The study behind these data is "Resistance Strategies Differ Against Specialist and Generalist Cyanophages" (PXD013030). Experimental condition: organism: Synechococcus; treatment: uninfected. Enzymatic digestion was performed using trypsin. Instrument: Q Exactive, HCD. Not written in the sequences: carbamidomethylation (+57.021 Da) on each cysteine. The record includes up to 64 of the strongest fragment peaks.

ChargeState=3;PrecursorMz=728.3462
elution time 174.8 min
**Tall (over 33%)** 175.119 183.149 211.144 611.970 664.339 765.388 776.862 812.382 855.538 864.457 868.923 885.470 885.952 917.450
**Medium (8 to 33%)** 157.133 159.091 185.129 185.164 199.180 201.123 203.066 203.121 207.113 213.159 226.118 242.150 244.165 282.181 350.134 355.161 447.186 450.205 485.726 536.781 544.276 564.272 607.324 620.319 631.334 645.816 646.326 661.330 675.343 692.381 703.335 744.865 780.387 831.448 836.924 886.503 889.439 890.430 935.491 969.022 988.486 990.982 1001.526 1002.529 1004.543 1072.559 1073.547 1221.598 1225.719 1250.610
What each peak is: 175.119 y1 +R; 607.324 y5; 664.339 y6 +G; 765.388 y7 +T; 864.457 y8 +V; 935.491 y9 +A; 1072.559 y10 +H; 536.781 y10(2+); 645.816 y12(2+) +AM(+15.99); 703.335 y13(2+) +D; 776.862 y14(2+) +F; 812.382 y15(2+) +A; 868.923 y16(2+) +L; 917.450 y17(2+) +P; 611.970 y17(3+); 990.982 y18(2+) +F; 203.066 b2 +SD; 350.134 b3 +F; 447.186 b4 +P; 646.326 y6-18; 744.865 y14-64(2+); 780.387 y15-64(2+); 836.924 y16-64(2+); 157.133 internal LA-28; 183.149 internal PL-28; 185.129 internal LA; 201.123 internal VT; 211.144 internal PL; 282.181 internal PLA; 544.276 internal PLAFD
Shortlist:
1. SDFPLAFDAM(+15.99)HAVTGPYATR | 99%
Modified residues: oxidation on M10; Chemical formula: C98H143N25O30S; Calculated monoisotopic mass: 2182.0153 Da; Precursor error: +0.7 ppm; Explained intensity: 61%; Bonds covered: 14 of 19; Observed mass: 2182.017 Da; Stretches of unproven order: S1-D2, A9-M10, P16-T19